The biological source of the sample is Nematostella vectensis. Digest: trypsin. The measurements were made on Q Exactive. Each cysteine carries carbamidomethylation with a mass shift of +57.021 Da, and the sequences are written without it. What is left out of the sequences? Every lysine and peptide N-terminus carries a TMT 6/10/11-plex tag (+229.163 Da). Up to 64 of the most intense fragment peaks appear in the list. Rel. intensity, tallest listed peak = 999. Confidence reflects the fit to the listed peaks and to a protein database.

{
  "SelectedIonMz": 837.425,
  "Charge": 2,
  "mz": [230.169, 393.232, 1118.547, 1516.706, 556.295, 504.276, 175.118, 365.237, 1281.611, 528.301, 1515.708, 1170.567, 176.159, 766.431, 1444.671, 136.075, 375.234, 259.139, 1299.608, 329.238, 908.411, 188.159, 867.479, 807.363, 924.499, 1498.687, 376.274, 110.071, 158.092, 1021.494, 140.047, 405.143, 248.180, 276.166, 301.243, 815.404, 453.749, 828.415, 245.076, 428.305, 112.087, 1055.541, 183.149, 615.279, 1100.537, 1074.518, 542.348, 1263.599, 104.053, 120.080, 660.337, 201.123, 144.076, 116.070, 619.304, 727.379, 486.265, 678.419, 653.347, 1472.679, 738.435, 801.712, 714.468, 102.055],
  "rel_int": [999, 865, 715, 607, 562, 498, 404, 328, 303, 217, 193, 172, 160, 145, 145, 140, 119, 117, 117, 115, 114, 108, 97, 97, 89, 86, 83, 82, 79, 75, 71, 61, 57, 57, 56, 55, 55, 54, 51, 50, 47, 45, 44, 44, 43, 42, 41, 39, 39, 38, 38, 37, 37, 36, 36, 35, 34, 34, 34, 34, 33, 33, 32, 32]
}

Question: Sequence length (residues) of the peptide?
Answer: 12 residues.

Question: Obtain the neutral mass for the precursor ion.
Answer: The expression (m/z − 1.00728) × 2 evaluates to 1672.835 Da.

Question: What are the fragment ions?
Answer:
102.06 imm(E)
104.05 imm(M)
112.09 imm(R-NH3)
136.08 imm(Y)
158.09 y1-NH3
175.12 y1
201.12 internal VT
230.17 tag ion
245.08 internal DE
259.14 y2-NH3
276.17 y2
365.24 a1
375.23 y3
393.23 b1
405.14 internal TGMD
486.27 y4-H2O
504.28 y4
528.30 a2
556.30 b2
615.28 internal PLTGMD
619.30 y5
653.35 b3
738.44 a4
766.43 b4
807.36 y7
828.42 precursor-H2O^2
867.48 b5
908.41 y8
924.50 b6
1021.49 y9
1055.54 b7
1100.54 y10-H2O
1118.55 y10
1170.57 b8
1263.60 y11-H2O
1281.61 y11
1299.61 b9

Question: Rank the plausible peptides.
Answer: YYPLTGMDEVTR, probability 0.99

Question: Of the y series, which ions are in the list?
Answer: y1, y2, y3, y4, y5, y7, y8, y9, y10 and y11.